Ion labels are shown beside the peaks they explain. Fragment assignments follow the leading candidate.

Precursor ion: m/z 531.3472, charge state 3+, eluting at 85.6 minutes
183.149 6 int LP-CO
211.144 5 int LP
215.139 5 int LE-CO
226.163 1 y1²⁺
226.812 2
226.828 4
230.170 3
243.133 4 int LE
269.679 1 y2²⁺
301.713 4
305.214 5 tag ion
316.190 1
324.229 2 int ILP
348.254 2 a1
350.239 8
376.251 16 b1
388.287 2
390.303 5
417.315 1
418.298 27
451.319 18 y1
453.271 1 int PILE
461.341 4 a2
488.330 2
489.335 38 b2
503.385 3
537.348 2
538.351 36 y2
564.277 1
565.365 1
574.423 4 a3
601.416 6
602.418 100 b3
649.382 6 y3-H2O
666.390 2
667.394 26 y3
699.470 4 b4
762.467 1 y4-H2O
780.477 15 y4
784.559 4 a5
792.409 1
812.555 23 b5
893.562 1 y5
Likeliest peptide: (tmtpro)-AILPILESK(tmtpro)
Confidence: 0.99
Alternative assignments: none
Elemental formula: C62[13C]14H132N12[15N]4O19 | Theoretical neutral mass: 1591.0206 Da | Precursor mass error: -0.5 ppm | Backbone bonds with an ion: 8 of 8 | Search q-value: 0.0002 | Organism: Bdellovibrio bacteriovorus | Observed mass: 1591.020 Da

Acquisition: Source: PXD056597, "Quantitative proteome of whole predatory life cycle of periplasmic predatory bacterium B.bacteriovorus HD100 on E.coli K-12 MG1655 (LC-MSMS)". The sample was taken from Bdellovibrio bacteriovorus HD100. Conditions of this sample: strain: HD100 and K-12 MG1655; material: cell pellet; genotype: wild type; medium: Ca/HEPES buffer. Enzyme used for proteolysis: trypsin. MS instrument: Orbitrap Fusion Lumos.